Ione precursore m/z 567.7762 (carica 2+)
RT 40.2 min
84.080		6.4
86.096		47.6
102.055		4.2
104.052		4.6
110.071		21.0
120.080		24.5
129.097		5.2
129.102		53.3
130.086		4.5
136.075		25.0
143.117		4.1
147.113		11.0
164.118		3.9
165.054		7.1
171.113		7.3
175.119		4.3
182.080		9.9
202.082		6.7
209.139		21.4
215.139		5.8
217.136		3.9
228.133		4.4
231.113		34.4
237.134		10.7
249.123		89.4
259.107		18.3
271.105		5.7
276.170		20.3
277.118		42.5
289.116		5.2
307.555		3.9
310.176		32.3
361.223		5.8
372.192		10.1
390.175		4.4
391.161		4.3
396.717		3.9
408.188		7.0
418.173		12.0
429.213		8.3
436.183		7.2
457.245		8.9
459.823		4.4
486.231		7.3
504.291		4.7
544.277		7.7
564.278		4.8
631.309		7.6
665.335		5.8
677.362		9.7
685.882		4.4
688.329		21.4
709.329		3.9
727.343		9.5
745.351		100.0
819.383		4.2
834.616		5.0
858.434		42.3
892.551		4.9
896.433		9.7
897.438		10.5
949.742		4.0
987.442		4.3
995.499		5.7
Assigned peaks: [(182.080, "y1"), (310.176, "y2"), (457.245, "y3"), (544.277, "y4"), (631.309, "y5"), (688.329, "y6"), (745.351, "y7"), (858.434, "y8"), (277.118, "b2"), (727.343, "y7-H2O"), (259.107, "b2-H2O"), (372.192, "b3-H2O"), (429.213, "b4-H2O"), (486.231, "b5-H2O"), (102.055, "a1"), (249.123, "a2"), (143.117, "LG-CO internal"), (171.113, "LG internal"), (202.082, "GGS internal"), (228.133, "LGG internal"), (276.170, "FK internal"), (289.116, "GGSS internal"), (84.080, "imm(K-NH3)"), (86.096, "imm(L/I)"), (120.080, "imm(F)"), (136.075, "imm(Y)")]
Candidates, best first:
#1 EFLGGSSFKY	0.99
Formula: C54H75N11O16; Precursor mass error: -1.3 ppm; Matched intensity: 63%; Backbone bonds with an ion: 8 of 9; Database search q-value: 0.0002; Measured neutral mass: 1133.538 Da; Order not fixed by the main ion series: E1-F2

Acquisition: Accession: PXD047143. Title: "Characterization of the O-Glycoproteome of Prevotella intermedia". Species of origin: Prevotella intermedia ATCC 25611 = DSM 20706. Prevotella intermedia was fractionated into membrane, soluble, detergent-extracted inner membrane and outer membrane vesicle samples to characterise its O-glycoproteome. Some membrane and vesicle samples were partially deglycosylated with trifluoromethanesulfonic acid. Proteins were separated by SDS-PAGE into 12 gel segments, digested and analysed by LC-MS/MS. Sample details: strain: ATCC 25611. Protein cleavage by trypsin. The measurements were made on Orbitrap Fusion Lumos.